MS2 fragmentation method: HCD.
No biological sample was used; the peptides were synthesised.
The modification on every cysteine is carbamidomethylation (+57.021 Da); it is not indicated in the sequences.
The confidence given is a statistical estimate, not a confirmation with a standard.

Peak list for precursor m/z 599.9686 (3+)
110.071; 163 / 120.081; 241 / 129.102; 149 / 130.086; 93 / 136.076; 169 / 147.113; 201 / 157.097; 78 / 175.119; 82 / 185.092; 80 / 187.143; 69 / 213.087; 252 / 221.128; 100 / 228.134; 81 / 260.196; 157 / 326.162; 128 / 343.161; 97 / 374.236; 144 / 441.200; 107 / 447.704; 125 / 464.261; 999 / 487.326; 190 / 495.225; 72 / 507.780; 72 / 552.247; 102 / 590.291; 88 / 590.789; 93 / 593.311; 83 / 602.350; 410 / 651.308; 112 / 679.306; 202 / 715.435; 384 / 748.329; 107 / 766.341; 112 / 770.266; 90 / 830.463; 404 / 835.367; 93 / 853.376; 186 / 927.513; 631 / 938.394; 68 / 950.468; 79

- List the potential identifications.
  VGYETFSSPDLDLNLK, high

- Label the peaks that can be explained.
  imm. F 120.081 | a2 129.102 | y1-NH3 130.086 | imm. Y 136.076 | y1 147.113 | b2 157.097 | internal-SP 185.092 | internal-PD 213.087 | internal-LN 228.134 | y2 260.196 | internal-DLN 343.161 | y3 374.236 | internal-PDLD 441.200 | y8++ 464.261 | y4 487.326 | y9++ 507.780 | y5 602.350 | b6-H2O 679.306 | y6 715.435 | b7-H2O 766.341 | y7 830.463 | b8-H2O 853.376 | y8 927.513

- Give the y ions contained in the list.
  y1, y2, y3, y4, y5, y6, y7, y8 and y9.

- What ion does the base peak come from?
  m/z 464.261 is y8++: the last 8 residues (PDLDLNLK), charge 2+.

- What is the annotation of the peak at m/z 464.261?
  The peak at m/z 464.261 is y8++: the last 8 residues (PDLDLNLK), charge 2+.

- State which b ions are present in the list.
  b2.